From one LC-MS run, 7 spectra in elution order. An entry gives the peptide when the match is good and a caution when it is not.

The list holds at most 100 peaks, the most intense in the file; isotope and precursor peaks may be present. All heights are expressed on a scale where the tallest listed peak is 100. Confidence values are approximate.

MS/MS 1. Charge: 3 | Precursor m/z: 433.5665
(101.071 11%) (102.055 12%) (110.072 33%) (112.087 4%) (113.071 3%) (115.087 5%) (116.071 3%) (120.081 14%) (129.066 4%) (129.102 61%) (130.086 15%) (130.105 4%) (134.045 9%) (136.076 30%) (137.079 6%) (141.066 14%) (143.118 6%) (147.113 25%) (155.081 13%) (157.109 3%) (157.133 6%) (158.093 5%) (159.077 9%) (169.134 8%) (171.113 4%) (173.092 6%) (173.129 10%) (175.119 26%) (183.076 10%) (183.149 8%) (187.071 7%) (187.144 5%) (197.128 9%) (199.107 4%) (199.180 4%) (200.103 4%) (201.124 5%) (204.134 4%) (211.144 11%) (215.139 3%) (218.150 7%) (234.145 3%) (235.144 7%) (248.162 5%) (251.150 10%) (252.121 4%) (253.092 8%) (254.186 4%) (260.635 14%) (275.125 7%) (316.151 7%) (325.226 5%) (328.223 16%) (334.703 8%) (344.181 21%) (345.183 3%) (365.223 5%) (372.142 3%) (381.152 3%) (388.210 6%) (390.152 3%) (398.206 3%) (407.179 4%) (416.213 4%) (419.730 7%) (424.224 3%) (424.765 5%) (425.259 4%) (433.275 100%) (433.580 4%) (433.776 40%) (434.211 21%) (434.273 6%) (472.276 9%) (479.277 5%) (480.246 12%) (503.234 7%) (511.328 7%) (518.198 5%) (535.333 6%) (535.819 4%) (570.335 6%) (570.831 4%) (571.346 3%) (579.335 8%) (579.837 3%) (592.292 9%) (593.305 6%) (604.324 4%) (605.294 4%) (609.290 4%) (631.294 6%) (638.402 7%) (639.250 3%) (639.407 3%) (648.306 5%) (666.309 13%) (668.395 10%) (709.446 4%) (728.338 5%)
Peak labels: y1 (134.045), y3 (344.181), y4 (472.276), y5 (571.346), y6 (668.395), y6 2+ (334.703), y10 2+ (593.305), b2 (251.150), b3 (388.210), b4 (503.234), b4 2+ (252.121), b5 (631.294), b5 2+ (316.151), b6 (728.338), Imm-Q (101.071), Imm-H (110.072), y3 iso1 (345.183)
Candidates:
#1 IHHDQPVKPLD (near certain)
Theoretical neutral mass: 1297.6779 Da

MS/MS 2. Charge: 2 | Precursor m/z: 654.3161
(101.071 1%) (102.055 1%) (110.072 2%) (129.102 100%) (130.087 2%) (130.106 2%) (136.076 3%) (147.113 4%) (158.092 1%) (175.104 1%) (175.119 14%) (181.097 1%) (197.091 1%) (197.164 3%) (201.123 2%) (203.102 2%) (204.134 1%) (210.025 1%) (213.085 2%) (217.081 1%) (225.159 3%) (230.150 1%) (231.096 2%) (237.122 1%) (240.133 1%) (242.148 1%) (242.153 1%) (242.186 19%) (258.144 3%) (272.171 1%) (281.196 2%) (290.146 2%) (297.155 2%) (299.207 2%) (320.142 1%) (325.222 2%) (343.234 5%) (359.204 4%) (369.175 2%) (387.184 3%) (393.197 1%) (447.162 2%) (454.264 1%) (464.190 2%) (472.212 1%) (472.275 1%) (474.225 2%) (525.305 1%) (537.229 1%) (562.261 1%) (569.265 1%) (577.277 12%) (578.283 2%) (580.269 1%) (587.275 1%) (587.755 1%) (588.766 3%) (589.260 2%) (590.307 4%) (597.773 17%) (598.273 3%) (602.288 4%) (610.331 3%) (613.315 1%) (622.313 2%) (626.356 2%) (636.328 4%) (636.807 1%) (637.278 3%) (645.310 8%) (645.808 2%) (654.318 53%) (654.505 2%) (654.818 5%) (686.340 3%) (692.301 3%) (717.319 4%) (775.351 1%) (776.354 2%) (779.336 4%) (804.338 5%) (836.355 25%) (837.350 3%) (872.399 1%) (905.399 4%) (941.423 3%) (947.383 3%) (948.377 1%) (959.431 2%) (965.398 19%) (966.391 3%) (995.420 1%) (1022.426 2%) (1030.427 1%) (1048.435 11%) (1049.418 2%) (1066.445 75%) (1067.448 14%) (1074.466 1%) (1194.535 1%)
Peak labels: y1 (175.119), y2 (290.146), y3 (464.190), y4 (577.277), y5 (692.301), y6 (779.336), y7 (836.355), y8 (965.398), y9 (1066.445), y10 (1194.535), y10 2+ (597.773), b2 (242.186), b3 (343.234), b4 (472.275), y1-NH3 (158.092), y3-NH3 (447.162), y8-H2O (947.383), y9-H2O (1048.435), y9-NH3 (1049.418), y10-H2O 2+ (588.766), y10-NH3 2+ (589.260), b2-NH3 (225.159), b3-H2O (325.222), b4-H2O (454.264), p-H2O 2+ (645.310), p 2+ (654.318), int(TE-CO) (203.102), int(TE-H2O) (213.085), int(KT) (230.150), int(TE) (231.096), Imm-E (102.055), y4 iso1 (578.283), y10 2+ iso1 (598.273), p-H2O 2+ iso1 (645.808), p 2+ iso1 (654.818), y9 iso1 (1067.448)
Candidates:
#1 LKTEGSDLC[Propionamide]DR (likely)

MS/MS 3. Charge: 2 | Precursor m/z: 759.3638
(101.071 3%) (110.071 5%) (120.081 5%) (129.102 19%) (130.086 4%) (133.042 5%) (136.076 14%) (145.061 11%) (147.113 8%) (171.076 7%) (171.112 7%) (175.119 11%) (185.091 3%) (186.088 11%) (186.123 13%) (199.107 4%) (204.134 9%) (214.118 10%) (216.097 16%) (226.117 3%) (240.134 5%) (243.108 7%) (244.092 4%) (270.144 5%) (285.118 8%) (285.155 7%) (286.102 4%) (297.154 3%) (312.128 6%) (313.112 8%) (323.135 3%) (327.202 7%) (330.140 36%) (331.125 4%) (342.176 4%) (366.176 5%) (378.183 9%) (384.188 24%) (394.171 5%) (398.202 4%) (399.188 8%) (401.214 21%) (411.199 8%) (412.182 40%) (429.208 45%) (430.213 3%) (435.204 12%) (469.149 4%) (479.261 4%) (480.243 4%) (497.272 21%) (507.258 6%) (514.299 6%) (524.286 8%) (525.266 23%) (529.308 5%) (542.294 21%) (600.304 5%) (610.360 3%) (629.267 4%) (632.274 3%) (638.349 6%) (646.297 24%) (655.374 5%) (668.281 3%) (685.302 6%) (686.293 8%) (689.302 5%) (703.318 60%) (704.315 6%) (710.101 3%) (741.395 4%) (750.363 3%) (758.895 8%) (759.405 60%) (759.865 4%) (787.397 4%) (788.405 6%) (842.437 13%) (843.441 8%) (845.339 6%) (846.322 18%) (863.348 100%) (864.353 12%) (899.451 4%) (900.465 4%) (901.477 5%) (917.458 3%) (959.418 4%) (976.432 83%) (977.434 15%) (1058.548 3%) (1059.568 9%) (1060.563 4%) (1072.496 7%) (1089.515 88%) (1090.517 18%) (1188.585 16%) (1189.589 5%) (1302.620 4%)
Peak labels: y1 (147.113), y2 (204.134), y3 (378.183), y4 (435.204), y6 (646.297), y7 (703.318), y8 (863.348), y9 (976.432), y10 (1089.515), y11 (1188.585), y12 (1302.620), b2 (145.061), b3 (216.097), b4 (330.140), b5 (429.208), b6 (542.294), b7 (655.374), y1-H2O (129.102), y1-NH3 (130.086), y2-H2O (186.123), y6-NH3 (629.267), y7-NH3 (686.293), y8-NH3 (846.322), y10-NH3 (1072.496), b4-H2O (312.128), b4-NH3 (313.112), b5-H2O (411.199), b5-NH3 (412.182), b6-H2O (524.286), b6-NH3 (525.266), b7-NH3 (638.349), a5 (401.214), a6 (514.299), p-H2O 2+ (750.363), int(AN) (186.088), int(NV) (214.118), int(GAN) (243.108), int(ANV) (285.155), int(NVL) (327.202), int(GANV) (342.176), Imm-C(cam) (133.042), b5 iso1 (430.213), y7 iso1 (704.315), y8 iso1 (864.353), y9 iso1 (977.434), y10 iso1 (1090.517), y11 iso1 (1189.589)
Candidates:
#1 SGANVLIC[Carbamidomethyl]GPNGC[Propionamide]GK (very likely)
Theoretical neutral mass: 1516.7126 Da
From protein: ATP-binding cassette sub-family D member 3 (Abcd3, P55096)
Location: 465-479

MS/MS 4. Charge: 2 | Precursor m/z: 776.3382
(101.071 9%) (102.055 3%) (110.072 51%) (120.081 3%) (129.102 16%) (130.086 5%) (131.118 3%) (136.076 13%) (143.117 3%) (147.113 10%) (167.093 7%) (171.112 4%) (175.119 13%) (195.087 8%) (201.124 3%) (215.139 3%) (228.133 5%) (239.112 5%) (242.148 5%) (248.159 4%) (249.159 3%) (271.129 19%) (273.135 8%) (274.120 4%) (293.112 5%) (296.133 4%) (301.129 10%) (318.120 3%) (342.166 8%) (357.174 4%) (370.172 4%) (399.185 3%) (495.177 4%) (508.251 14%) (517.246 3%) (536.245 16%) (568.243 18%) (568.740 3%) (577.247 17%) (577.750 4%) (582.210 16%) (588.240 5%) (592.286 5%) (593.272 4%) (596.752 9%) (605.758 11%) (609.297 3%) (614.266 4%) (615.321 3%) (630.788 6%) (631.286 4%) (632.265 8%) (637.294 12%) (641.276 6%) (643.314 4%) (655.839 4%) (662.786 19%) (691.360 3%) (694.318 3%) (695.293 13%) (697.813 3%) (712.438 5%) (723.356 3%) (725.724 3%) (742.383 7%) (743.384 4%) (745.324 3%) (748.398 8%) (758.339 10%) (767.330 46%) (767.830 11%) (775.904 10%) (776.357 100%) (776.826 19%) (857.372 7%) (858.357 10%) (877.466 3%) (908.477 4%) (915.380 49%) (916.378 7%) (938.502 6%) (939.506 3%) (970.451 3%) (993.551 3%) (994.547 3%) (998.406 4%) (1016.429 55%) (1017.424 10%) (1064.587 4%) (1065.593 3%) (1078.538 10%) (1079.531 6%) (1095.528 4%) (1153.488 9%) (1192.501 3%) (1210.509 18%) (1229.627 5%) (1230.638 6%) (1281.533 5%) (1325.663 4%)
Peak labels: y1 (175.119), y3 (495.177), y4 (582.210), y5 (695.293), y6 (858.357), y7 (915.380), y8 (1016.429), y9 (1153.488), y9 2+ (577.247), y10 (1210.509), y10 2+ (605.758), y11 (1281.533), y11 2+ (641.276), y12 2+ (697.813), b2 (271.129), b3 (342.166), b4 (399.185), b5 (536.245), b6 (637.294), b7 (694.318), b8 (857.372), b9 (970.451), y2-NH3 (318.120), y8-H2O (998.406), y9-H2O 2+ (568.243), y10-H2O (1192.501), y10-H2O 2+ (596.752), y11-H2O 2+ (632.265), a5 (508.251), a6 (609.297), p-H2O 2+ (767.330), int(GH-CO) (167.093), int(GH) (195.087), int(LS) (201.124), int(HT) (239.112), int(LAG) (242.148), int(GHT) (296.133), Imm-E (102.055), Imm-H (110.072), Imm-Y (136.076), y9-H2O 2+ iso1 (568.740), y9 2+ iso1 (577.750), p-H2O 2+ iso1 (767.830), y7 iso1 (916.378), y8 iso1 (1017.424)
Candidates:
#1 [Formyl]-ELAGHTGYLSC[Carbamidomethyl]C[Carbamidomethyl]R (very likely)
Theoretical neutral mass: 1550.6606 Da
From protein: Guanine nucleotide-binding protein G(I)/G(S)/G(T) subunit beta-1 (Gnb1, P62874)
Location: 138-150

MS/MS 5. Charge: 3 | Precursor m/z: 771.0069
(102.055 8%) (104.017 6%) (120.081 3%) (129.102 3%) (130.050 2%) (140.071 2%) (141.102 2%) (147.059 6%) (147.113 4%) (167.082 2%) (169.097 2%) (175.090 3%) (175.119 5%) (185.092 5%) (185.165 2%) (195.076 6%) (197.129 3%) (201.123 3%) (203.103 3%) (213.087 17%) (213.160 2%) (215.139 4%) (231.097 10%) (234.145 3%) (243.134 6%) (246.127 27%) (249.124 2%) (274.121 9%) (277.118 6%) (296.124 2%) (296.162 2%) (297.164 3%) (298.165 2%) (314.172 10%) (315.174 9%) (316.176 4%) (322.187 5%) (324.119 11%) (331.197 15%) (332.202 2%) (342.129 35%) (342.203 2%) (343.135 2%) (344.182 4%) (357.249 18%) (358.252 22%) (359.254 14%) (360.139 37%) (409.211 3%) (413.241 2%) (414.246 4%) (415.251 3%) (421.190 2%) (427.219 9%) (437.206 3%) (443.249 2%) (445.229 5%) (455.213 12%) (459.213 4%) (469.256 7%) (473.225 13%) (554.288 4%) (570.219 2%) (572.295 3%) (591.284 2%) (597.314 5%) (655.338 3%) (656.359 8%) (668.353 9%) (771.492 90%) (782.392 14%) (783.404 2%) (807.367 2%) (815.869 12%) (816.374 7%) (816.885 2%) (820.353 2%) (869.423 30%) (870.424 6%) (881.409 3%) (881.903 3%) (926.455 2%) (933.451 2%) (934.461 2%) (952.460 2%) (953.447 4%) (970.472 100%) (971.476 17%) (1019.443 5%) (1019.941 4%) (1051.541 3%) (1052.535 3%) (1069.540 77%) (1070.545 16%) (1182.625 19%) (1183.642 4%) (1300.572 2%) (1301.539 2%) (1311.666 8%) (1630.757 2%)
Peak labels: y1 (147.113), y2 (234.145), y3 (331.197), y5 (591.284), y7 (820.353), y8 (933.451), y14 (1630.757), y14 2+ (815.869), y15 2+ (881.409), y17 2+ (1019.443), b2 (274.121), b3 (421.190), y1-H2O (129.102), y3-NH3 (314.172), y14-NH3 2+ (807.367), a1 (147.059), a2 (246.127), Imm-E (102.055), Imm-F (120.081), y3 iso1 (332.202), y14 2+ iso1 (816.374), y15 2+ iso1 (881.903), y8 iso1 (934.461), y17 2+ iso1 (1019.941)
Candidates:
#1 C[Propionamide]VFEMPNENDKLNDMEPSK (toss-up)

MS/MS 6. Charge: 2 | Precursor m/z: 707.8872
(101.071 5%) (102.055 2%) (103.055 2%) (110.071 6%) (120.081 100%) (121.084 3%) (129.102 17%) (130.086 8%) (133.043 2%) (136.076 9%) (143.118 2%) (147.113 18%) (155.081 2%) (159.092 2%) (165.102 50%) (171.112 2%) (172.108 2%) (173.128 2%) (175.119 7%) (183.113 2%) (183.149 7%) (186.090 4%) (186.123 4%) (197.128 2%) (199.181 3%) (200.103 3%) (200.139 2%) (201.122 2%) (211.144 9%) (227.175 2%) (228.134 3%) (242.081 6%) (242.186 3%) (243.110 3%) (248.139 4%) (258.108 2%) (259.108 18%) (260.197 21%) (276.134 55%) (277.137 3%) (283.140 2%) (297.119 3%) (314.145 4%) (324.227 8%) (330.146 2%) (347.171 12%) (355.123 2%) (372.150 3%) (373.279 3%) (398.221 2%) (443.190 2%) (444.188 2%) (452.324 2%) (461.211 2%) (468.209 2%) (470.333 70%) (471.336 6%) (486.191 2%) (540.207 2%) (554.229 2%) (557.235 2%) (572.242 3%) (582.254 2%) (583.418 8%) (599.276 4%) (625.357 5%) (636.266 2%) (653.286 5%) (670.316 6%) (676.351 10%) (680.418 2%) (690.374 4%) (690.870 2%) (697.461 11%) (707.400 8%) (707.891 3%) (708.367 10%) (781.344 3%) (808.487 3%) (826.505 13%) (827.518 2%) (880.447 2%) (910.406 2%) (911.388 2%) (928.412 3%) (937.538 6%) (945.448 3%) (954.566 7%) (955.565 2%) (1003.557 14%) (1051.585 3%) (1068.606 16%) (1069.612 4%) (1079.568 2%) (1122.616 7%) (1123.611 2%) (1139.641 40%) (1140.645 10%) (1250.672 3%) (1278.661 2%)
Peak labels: y1 (147.113), y2 (260.197), y3 (373.279), y4 (470.333), y5 (583.418), y6 (697.461), y7 (826.505), y8 (954.566), y9 (1068.606), y10 (1139.641), b2 (276.134), b3 (347.171), b4 (461.211), b8 (945.448), y1-H2O (129.102), y1-NH3 (130.086), y2-H2O (242.186), y4-H2O (452.324), y7-H2O (808.487), y8-NH3 (937.538), y9-NH3 (1051.585), y10-NH3 (1122.616), b2-NH3 (259.108), b3-NH3 (330.146), b4-NH3 (444.188), b5-NH3 (572.242), b8-NH3 (928.412), a2 (248.139), p 2+ (707.891), int(QA-CO) (172.108), int(LP-CO) (183.149), int(IL-CO) (199.181), int(QA) (200.103), int(NL-CO) (200.139), int(LP) (211.144), int(IL) (227.175), int(NL) (228.134), int(NQ) (243.110), int(QE) (258.108), int(QAN) (314.145), int(LPI) (324.227), int(NQE) (372.150), int(ANQE) (443.190), int(NQEN) (486.191), Imm-Q (101.071), Imm-E (102.055), Imm-F (120.081), Imm-F iso1 (121.084), b2 iso1 (277.137), y4 iso1 (471.336), y8 iso1 (955.565), y9 iso1 (1069.612), y10-NH3 iso1 (1123.611), y10 iso1 (1140.645)
Candidates:
#1 FQANQENLPILK (near certain)
Theoretical neutral mass: 1413.7616 Da
From protein: Sodium/potassium-transporting ATPase subunit alpha-1 (Atp1a1, Q8VDN2)
Location: 433-444

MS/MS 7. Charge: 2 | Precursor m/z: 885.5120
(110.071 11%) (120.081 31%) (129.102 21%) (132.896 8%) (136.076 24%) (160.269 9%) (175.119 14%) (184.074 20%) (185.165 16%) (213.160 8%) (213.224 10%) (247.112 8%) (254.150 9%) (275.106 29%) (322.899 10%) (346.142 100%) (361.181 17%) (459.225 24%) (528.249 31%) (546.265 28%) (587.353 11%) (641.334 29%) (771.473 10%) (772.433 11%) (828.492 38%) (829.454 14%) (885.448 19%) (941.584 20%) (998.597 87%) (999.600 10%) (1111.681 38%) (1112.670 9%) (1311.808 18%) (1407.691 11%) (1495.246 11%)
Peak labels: y1 (175.119), y3 (361.181), y5 (587.353), y7 (771.473), y8 (828.492), y9 (941.584), y10 (998.597), y11 (1111.681), y13 (1311.808), b2 (275.106), b3 (346.142), b4 (459.225), b5 (546.265), b7 (772.433), b8 (829.454), b5-H2O (528.249), b6-H2O (641.334), a2 (247.112), y10 iso1 (999.600)
Candidates:
#1 [Formyl]-M[Oxidation]VALSLLGIGLALLGER (very likely)
Theoretical neutral mass: 1769.0121 Da
From protein: Serum paraoxonase/arylesterase 2 (Pon2, Q62086)
Location: 4-20

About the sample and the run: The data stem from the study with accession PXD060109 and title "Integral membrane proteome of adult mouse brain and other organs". In terms of species, the sample is from Mus musculus. Conditions of this sample: genotype: wild type; material: intestine; extract: integral membrane fraction (carbonate-extracted); time: adult. Cleaved with trypsin.